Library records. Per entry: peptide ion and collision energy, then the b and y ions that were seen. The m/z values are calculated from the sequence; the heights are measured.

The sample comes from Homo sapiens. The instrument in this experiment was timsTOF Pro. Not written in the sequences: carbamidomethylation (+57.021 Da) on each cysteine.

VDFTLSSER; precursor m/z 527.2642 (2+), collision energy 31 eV
362.171, int 24.9 "b3"
391.194, int 19.0 "y3"
478.226, int 73.9 "y4"
591.310, int 68.3 "y5"
692.357, int 100.0 "y6"
839.426, int 98.2 "y7"
954.453, int 35.9 "y8"

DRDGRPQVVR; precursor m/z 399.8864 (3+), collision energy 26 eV
274.187, int 50.0 "y2"
373.256, int 52.8 "y3"
387.162, int 58.3 "b3"
406.248, int 100.0 "y7++"
413.202, int 82.6 "b7++"
444.184, int 61.8 "b4"
463.762, int 91.0 "y8++"
501.314, int 76.4 "y4"
598.367, int 83.3 "y5"
697.338, int 36.8 "b6"

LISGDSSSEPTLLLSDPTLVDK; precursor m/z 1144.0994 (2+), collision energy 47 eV
474.292, int 71.1 "y4"
486.256, int 31.3 "b5"
672.393, int 100.0 "y6"
747.352, int 36.2 "b8"
787.420, int 41.1 "y7"
874.452, int 64.4 "y8"
876.395, int 58.3 "b9"
987.536, int 41.7 "y9"
1187.579, int 48.5 "b12"
1300.663, int 22.1 "b13"
1411.804, int 30.1 "y13"
1500.779, int 14.7 "b15"

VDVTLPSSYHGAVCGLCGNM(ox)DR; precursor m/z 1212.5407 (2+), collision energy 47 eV
608.246, int 77.4 "y5"
625.356, int 100.0 "b6"
938.382, int 44.5 "y8"
1099.542, int 62.1 "b10"
1197.481, int 46.7 "y10"
1325.540, int 70.1 "y12"